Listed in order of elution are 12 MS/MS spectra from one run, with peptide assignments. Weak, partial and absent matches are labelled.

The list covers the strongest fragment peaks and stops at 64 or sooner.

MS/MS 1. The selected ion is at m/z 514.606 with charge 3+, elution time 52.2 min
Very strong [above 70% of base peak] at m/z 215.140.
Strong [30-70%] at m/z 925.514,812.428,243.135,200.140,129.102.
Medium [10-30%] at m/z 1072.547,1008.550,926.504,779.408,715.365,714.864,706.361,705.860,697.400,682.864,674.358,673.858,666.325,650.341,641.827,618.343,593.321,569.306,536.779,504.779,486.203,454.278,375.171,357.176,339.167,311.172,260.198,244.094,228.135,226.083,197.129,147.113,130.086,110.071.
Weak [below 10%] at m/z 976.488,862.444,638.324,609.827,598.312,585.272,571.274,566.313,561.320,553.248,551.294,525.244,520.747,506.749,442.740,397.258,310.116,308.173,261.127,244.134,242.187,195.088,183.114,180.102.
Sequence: LENLM(ox)LDKDGHIK (almost certain, 99%)
Matched peaks: 147.113 (y1 +K), 260.198 (y2 +I), 397.258 (y3 +H), 454.278 (y4 +G), 569.306 (y5 +D), 697.400 (y6 +K), 812.428 (y7 +D), 925.514 (y8 +L), 1072.547 (y9 +M(ox)), 536.779 (y9++), 593.321 (y10++ +L), 650.341 (y11++ +N), 714.864 (y12++ +E), 243.135 (b2 +LE), 357.176 (b3 +N), 129.102 (y1-H2O), 130.086 (y1-NH3), 242.187 (y2-H2O), 551.294 (y5-H2O), 1008.550 (y9-CH4SO), 504.779 (y9-CH4SO++), 561.320 (y10-CH4SO++), 618.343 (y11-CH4SO++), 641.827 (y11-NH3++), 682.864 (y12-CH4SO++), 705.860 (y12-H2O++), 339.167 (b3-H2O), 215.140 (a2), 195.088 (int GH), 200.140 (int NL-CO), 226.083 (int EN-H2O), 228.135 (int NL), 244.094 (int EN), 261.127 (int LM(ox)), 308.173 (int GHI), 310.116 (int DGH), 375.171 (int NLM(ox)), 110.071 (immonium H), 706.361 (y12-H2O++ isotope), 715.365 (y12++ isotope)

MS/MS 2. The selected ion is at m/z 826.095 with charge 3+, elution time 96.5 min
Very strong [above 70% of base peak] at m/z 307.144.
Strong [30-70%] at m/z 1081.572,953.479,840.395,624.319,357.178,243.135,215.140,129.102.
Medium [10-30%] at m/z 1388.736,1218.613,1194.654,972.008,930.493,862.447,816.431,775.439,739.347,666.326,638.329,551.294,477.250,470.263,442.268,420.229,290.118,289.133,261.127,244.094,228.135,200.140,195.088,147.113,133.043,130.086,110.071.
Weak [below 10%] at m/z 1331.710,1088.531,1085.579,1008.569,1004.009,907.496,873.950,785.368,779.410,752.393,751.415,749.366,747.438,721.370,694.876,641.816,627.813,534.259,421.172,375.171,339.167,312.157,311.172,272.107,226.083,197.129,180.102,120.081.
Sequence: LENLM(ox)LDKDGHIKITDFGLC(cam)K (almost certain, 99%)
Matched peaks: 147.113 (y1 +K), 307.144 (y2 +C(cam)), 420.229 (y3 +L), 477.250 (y4 +G), 624.319 (y5 +F), 739.347 (y6 +D), 840.395 (y7 +T), 953.479 (y8 +I), 1081.572 (y9 +K), 1194.654 (y10 +I), 1331.710 (y11 +H), 1388.736 (y12 +G), 694.876 (y12++), 752.393 (y13++ +D), 816.431 (y14++ +K), 873.950 (y15++ +D), 930.493 (y16++ +L), 1004.009 (y17++ +M(ox)), 243.135 (b2 +LE), 357.178 (b3 +N), 470.263 (b4 +L), 1088.531 (b9), 641.816 (b11++ +GH), 1085.579 (b19++), 129.102 (y1-H2O), 130.086 (y1-NH3), 289.133 (y2-H2O), 290.118 (y2-NH3), 972.008 (y17-CH4SO++), 339.167 (b3-H2O), 1218.613 (b11-CH4SO), 215.140 (a2), 442.268 (a4), 195.088 (int GH), 200.140 (int NL-CO), 226.083 (int EN-H2O), 228.135 (int NL), 244.094 (int EN), 261.127 (int LM(ox)), 375.171 (int NLM(ox)), 421.172 (int TDFG), 110.071 (immonium H), 120.081 (immonium F), 133.043 (immonium C(cam))

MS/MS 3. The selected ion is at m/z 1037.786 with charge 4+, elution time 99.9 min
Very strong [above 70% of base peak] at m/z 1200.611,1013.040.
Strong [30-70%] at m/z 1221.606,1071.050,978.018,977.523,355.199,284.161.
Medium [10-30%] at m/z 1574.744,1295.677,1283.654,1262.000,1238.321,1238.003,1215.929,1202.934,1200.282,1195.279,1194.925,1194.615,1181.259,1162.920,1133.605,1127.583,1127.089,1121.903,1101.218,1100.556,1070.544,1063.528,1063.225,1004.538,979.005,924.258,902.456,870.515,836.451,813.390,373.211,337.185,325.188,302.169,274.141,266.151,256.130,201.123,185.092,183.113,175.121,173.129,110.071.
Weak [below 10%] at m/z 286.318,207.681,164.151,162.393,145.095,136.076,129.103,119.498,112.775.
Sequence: VTTALGGSVLTGRTM(ox)HC(cam)HLDAPANAISVC(cam)RDAAQVVVAGR (highly likely, 90%)
Matched peaks: 175.121 (y1 +R), 870.515 (y9), 836.451 (y16++), 977.523 (y19++ +PAN), 1013.040 (y20++ +A), 1070.544 (y21++ +D), 1127.089 (y22++ +L), 1574.744 (y29++), 1221.606 (y35+++), 201.123 (b2 +VT), 302.169 (b3 +T), 373.211 (b4 +A), 1283.654 (y12-H2O), 1004.538 (y20-NH3++), 183.113 (b2-H2O), 284.161 (b3-H2O), 355.199 (b4-H2O), 173.129 (a2), 256.130 (int TTA-H2O), 274.141 (int TTA), 110.071 (immonium H), 978.018 (y19++ isotope), 1071.050 (y21++ isotope), 1127.583 (y22++ isotope)

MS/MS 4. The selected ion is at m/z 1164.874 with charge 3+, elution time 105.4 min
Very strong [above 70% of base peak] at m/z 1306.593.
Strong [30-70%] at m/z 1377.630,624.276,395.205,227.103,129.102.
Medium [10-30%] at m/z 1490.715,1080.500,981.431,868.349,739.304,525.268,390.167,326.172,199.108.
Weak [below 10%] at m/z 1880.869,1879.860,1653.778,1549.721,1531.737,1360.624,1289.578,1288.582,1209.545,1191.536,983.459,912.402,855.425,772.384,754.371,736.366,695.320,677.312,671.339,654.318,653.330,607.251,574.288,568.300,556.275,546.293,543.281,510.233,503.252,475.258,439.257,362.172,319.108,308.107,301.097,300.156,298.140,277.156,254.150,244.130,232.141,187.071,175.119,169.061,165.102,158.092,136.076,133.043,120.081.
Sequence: EGIKDGATM(ox)KTFC(cam)GTPEYLAPEVLEDNDYGR (almost certain, 99%)
Matched peaks: 175.119 (y1 +R), 232.141 (y2 +G), 395.205 (y3 +Y), 510.233 (y4 +D), 624.276 (y5 +N), 739.304 (y6 +D), 868.349 (y7 +E), 981.431 (y8 +L), 1080.500 (y9 +V), 1209.545 (y10 +E), 1306.593 (y11 +P), 1377.630 (y12 +A), 1490.715 (y13 +L), 1653.778 (y14 +Y), 1879.860 (y16 +PE), 187.071 (b2 +EG), 300.156 (b3 +I), 543.281 (b5 +KD), 671.339 (b7 +GA), 772.384 (b8 +T), 1549.721 (b28++), 158.092 (y1-NH3), 607.251 (y5-NH3), 1191.536 (y10-H2O), 1288.582 (y11-H2O), 1289.578 (y11-NH3), 169.061 (b2-H2O), 525.268 (b5-H2O), 653.330 (b7-H2O), 654.318 (b7-NH3), 754.371 (b8-H2O), 855.425 (b9-CH4SO), 199.108 (int TP), 227.103 (int PE), 244.130 (int KD), 277.156 (int YL), 298.140 (int APE), 301.097 (int C(cam)GT-H2O), 308.107 (int FC(cam)), 319.108 (int C(cam)GT), 326.172 (int PEV), 390.167 (int PEY), 439.257 (int PEVL), 503.252 (int PEYL), 568.300 (int PEVLE), 574.288 (int PEYLA), 120.081 (immonium F), 133.043 (immonium C(cam)), 136.076 (immonium Y), 1880.869 (y16 isotope)

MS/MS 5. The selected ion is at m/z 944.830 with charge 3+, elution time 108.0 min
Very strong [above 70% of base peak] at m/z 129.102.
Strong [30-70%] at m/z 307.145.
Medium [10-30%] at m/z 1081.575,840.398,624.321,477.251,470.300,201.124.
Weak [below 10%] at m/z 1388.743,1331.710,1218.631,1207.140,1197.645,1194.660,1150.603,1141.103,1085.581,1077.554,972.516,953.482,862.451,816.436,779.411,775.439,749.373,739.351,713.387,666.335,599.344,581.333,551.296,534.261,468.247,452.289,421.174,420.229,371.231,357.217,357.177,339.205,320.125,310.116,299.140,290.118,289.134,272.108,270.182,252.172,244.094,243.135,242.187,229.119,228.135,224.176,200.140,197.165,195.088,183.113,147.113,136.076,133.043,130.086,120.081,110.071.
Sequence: DIKLENLM(ox)LDKDGHIKITDFGLC(cam)K (about even, 50%); else DLKLENLM(ox)LDKDGHIKITDFGLC(cam)K (about even, 50%)
These differ only by I and L, which have the same mass.
Matched peaks (best match): 147.113 (y1 +K), 307.145 (y2 +C(cam)), 420.229 (y3 +L), 477.251 (y4 +G), 624.321 (y5 +F), 739.351 (y6 +D), 840.398 (y7 +T), 953.482 (y8 +I), 1081.575 (y9 +K), 1194.660 (y10 +I), 1331.710 (y11 +H), 1388.743 (y12 +G), 816.436 (y14++ +KD), 229.119 (b2 +DI), 357.217 (b3 +K), 470.300 (b4 +L), 599.344 (b5 +E), 713.387 (b6 +N), 1207.140 (b21++), 129.102 (y1-H2O), 130.086 (y1-NH3), 289.134 (y2-H2O), 290.118 (y2-NH3), 339.205 (b3-H2O), 452.289 (b4-H2O), 581.333 (b5-H2O), 201.124 (a2), 195.088 (int GH), 200.140 (int NL-CO), 228.135 (int NL), 242.187 (int IK), 243.135 (int LE), 244.094 (int EN), 310.116 (int DGH), 320.125 (int DFG), 357.177 (int LEN), 371.231 (int KLE), 421.174 (int TDFG), 110.071 (immonium H), 120.081 (immonium F), 133.043 (immonium C(cam))

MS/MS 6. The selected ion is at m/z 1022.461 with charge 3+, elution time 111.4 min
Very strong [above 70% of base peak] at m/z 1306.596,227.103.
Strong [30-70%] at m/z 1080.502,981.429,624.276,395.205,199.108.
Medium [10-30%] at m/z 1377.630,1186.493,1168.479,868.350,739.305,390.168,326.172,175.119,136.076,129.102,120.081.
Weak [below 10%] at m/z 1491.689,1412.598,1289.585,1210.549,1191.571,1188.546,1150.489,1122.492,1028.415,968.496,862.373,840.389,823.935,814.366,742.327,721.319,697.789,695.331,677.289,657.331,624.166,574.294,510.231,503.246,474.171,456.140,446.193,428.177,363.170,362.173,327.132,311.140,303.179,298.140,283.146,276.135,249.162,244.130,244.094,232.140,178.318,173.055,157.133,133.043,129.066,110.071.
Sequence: DGATM(ox)KTFC(cam)GTPEYLAPEVLEDNDYGR (almost certain, 99%)
Matched peaks: 175.119 (y1 +R), 232.140 (y2 +G), 395.205 (y3 +Y), 510.231 (y4 +D), 624.276 (y5 +N), 739.305 (y6 +D), 868.350 (y7 +E), 981.429 (y8 +L), 1080.502 (y9 +V), 1306.596 (y11 +PE), 1377.630 (y12 +A), 173.055 (b2 +DG), 244.094 (b3 +A), 721.319 (b7), 1028.415 (b9 +FC(cam)), 1186.493 (b11 +GT), 1412.598 (b13 +PE), 1289.585 (y11-NH3), 327.132 (b4-H2O), 428.177 (b5-CH4SO), 474.171 (b5-H2O), 1122.492 (b11-CH4SO), 1168.479 (b11-H2O), 697.789 (b13-H2O++), 129.066 (int GA), 199.108 (int TP), 227.103 (int PE), 298.140 (int APE), 326.172 (int PEV), 390.168 (int PEY), 120.081 (immonium F), 133.043 (immonium C(cam)), 136.076 (immonium Y)

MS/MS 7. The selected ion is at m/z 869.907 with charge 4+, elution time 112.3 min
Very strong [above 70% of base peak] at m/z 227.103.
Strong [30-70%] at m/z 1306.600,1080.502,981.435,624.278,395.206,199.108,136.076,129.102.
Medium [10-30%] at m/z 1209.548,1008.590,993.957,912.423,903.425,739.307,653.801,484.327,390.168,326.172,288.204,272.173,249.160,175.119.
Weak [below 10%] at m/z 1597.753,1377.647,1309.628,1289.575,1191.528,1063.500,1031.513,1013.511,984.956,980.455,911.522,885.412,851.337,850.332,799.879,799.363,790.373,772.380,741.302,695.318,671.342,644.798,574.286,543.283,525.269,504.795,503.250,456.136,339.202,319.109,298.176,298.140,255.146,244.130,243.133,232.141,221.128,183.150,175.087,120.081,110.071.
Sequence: EGIKDGATMKTFC(cam)GTPEYLAPEVLEDNDYGR (almost certain, 99%)
Matched peaks: 175.119 (y1 +R), 232.141 (y2 +G), 395.206 (y3 +Y), 624.278 (y5 +ND), 739.307 (y6 +D), 981.435 (y8 +LE), 1080.502 (y9 +V), 1209.548 (y10 +E), 1306.600 (y11 +P), 653.801 (y11++), 1377.647 (y12 +A), 543.283 (b5), 671.342 (b7 +GA), 772.380 (b8 +T), 903.425 (b9 +M), 1031.513 (b10 +K), 1597.753 (b15), 799.363 (b15++), 912.423 (b17++ +PE), 993.957 (b18++ +Y), 850.332 (y7-H2O), 851.337 (y7-NH3), 1191.528 (y10-H2O), 1289.575 (y11-NH3), 644.798 (y11-H2O++), 525.269 (b5-H2O), 885.412 (b9-H2O), 1013.511 (b10-H2O), 790.373 (b15-H2O++), 984.956 (b18-H2O++), 199.108 (int TP), 227.103 (int PE), 243.133 (int LE), 244.130 (int KD), 298.140 (int APE), 319.109 (int C(cam)GT), 326.172 (int PEV), 390.168 (int PEY), 503.250 (int PEYL), 120.081 (immonium F), 136.076 (immonium Y)

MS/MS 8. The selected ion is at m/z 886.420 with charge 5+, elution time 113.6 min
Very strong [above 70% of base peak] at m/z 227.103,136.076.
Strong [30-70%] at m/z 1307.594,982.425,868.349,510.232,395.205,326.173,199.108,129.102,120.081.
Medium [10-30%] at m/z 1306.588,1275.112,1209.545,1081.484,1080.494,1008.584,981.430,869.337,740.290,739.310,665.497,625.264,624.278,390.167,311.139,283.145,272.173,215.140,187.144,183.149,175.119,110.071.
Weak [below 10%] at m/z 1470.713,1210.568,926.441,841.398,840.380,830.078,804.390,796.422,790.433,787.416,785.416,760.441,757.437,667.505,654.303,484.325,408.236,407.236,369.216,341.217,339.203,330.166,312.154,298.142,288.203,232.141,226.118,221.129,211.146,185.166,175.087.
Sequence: ITDFGLC(cam)K(me)EGITDAATM(ox)KTFC(cam)GTPEYLAPEVLEDNDYGR (about even, 45%); else ITDFGLC(cam)KEGITDAATM(ox)K(me)TFC(cam)GTPEYLAPEVLEDNDYGR (about even, 45%)
Too few site-determining ions to place the modification firmly.
Matched peaks (best match): 175.119 (y1 +R), 232.141 (y2 +G), 395.205 (y3 +Y), 510.232 (y4 +D), 624.278 (y5 +N), 739.310 (y6 +D), 868.349 (y7 +E), 981.430 (y8 +L), 1080.494 (y9 +V), 1209.545 (y10 +E), 1306.588 (y11 +P), 215.140 (b2 +IT), 330.166 (b3 +D), 1275.112 (b23++), 312.154 (b3-H2O), 187.144 (a2), 298.142 (int APE), 326.173 (int PEV), 390.167 (int PEY), 120.081 (immonium F), 136.076 (immonium Y), 982.425 (y8 isotope), 1307.594 (y11 isotope)

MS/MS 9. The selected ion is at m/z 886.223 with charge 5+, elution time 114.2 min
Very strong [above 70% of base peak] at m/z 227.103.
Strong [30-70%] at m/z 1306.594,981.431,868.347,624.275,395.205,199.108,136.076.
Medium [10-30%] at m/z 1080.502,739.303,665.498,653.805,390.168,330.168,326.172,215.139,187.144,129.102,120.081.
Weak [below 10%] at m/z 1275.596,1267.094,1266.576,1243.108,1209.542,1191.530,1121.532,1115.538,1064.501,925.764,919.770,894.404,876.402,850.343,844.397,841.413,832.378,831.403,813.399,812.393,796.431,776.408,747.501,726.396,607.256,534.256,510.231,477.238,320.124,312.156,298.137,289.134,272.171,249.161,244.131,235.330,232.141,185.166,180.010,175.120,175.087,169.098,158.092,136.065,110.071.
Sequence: ITDFGLC(cam)KEGIKDGATM(ox)KTFC(cam)GTPEYLAPEVLEDNDYGR (highly likely, 90%)
Matched peaks: 175.120 (y1 +R), 232.141 (y2 +G), 395.205 (y3 +Y), 510.231 (y4 +D), 624.275 (y5 +N), 739.303 (y6 +D), 868.347 (y7 +E), 981.431 (y8 +L), 1080.502 (y9 +V), 1209.542 (y10 +E), 1306.594 (y11 +P), 653.805 (y11++), 215.139 (b2 +IT), 330.168 (b3 +D), 477.238 (b4 +F), 534.256 (b5 +G), 1064.501 (b9), 1121.532 (b10 +G), 1115.538 (b20++), 158.092 (y1-NH3), 607.256 (y5-NH3), 850.343 (y7-H2O), 1191.530 (y10-H2O), 312.156 (b3-H2O), 187.144 (a2), 169.098 (int AP), 199.108 (int TP), 227.103 (int PE), 244.131 (int KD), 289.134 (int C(cam)K), 320.124 (int DFG), 326.172 (int PEV), 390.168 (int PEY), 120.081 (immonium F), 136.076 (immonium Y)

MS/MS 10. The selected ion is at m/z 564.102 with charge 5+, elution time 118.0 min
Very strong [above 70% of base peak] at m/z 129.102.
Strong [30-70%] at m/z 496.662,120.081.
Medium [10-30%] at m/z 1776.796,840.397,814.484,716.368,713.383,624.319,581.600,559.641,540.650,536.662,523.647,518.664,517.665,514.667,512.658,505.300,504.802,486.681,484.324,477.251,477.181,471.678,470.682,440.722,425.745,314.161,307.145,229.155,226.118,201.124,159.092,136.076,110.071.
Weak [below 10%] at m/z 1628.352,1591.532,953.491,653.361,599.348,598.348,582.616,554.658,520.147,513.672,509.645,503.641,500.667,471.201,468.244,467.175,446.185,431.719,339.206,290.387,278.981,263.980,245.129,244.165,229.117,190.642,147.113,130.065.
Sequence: DIKLENLMLDKDGHIKITDFGLC(cam)K (about even, 45%); else DLKLENLMLDKDGHIKITDFGLC(cam)K (about even, 45%)
These differ only by I and L, which have the same mass.
Matched peaks (best match): 147.113 (y1 +K), 307.145 (y2 +C(cam)), 477.251 (y4 +GL), 624.319 (y5 +F), 840.397 (y7 +TD), 229.117 (b2 +DI), 599.348 (b5 +KLE), 713.383 (b6 +N), 129.102 (y1-H2O), 468.244 (y8-H2O++), 339.206 (b3-H2O), 201.124 (a2), 110.071 (immonium H), 120.081 (immonium F)

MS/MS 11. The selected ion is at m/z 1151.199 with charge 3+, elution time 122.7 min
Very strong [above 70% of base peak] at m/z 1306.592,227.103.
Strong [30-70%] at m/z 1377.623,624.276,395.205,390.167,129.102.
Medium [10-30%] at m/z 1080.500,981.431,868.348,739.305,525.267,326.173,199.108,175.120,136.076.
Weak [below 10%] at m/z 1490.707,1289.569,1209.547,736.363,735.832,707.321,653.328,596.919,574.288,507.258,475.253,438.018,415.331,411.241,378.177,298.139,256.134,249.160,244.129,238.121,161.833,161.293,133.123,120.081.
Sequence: EGISDGATM(ox)KTFC(cam)GTPEYLAPEVLEDNDYGR (highly likely, 90%)
Matched peaks: 175.120 (y1 +R), 395.205 (y3 +YG), 624.276 (y5 +ND), 739.305 (y6 +D), 868.348 (y7 +E), 981.431 (y8 +L), 1080.500 (y9 +V), 1209.547 (y10 +E), 1306.592 (y11 +P), 1377.623 (y12 +A), 1490.707 (y13 +L), 378.177 (y3-NH3), 1289.569 (y11-NH3), 199.108 (int TP), 227.103 (int PE), 298.139 (int APE), 326.173 (int PEV), 390.167 (int PEY), 574.288 (int PEYLA), 120.081 (immonium F), 136.076 (immonium Y)

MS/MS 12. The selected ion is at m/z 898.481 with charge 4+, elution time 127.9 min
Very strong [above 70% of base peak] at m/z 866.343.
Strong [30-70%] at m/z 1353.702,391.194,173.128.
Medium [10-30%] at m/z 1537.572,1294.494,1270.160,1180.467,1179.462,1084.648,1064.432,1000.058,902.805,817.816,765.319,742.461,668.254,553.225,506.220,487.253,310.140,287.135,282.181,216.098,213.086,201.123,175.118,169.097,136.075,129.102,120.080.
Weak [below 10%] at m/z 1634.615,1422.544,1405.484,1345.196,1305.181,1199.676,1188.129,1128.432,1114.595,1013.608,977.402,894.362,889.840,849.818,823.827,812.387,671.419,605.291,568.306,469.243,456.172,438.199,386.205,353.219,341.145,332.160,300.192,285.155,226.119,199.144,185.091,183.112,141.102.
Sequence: TVTNAVVTVPAYFNDSQRQATKDAGTIAGLNVLR (highly likely, 90%)
Matched peaks: 175.118 (y1 +R), 671.419 (y6), 742.461 (y7 +A), 1013.608 (y10 +GTI), 1084.648 (y11 +A), 1199.676 (y12 +D), 1000.058 (y19++), 1114.595 (y21++ +ND), 1188.129 (y22++ +F), 1305.181 (y24++ +AY), 1353.702 (y25++ +P), 902.805 (y25+++), 201.123 (b2 +TV), 487.253 (b5 +TNA), 1345.196 (y25-NH3++), 183.112 (b2-H2O), 469.243 (b5-H2O), 568.306 (b6-H2O), 173.128 (a2), 282.181 (int VVT-H2O), 285.155 (int NAV), 287.135 (int TNA), 300.192 (int VVT), 332.160 (int PAY), 386.205 (int VTNA), 120.080 (immonium F), 136.075 (immonium Y)

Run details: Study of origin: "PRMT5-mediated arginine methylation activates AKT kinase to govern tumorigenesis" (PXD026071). The sample under study is from Homo sapiens. HA-AKT1 immunoprecipitated from transfected HEK293T cells, SDS-PAGE band excised, trypsin digested; EASY nLC 1200, C18 50 cm column, 180 min gradient; Orbitrap Fusion Lumos DDA with HCD; MaxQuant search. Sample conditions: strain: HEK293T; material: cells; genotype: HA-AKT1 overexpression; time: 48 h post transfection; extract: HA immunoprecipitation, AKT1 gel band. Cleavage enzyme: trypsin. The peptide ions were fragmented by HCD; the mass spectrometer was Orbitrap Fusion Lumos.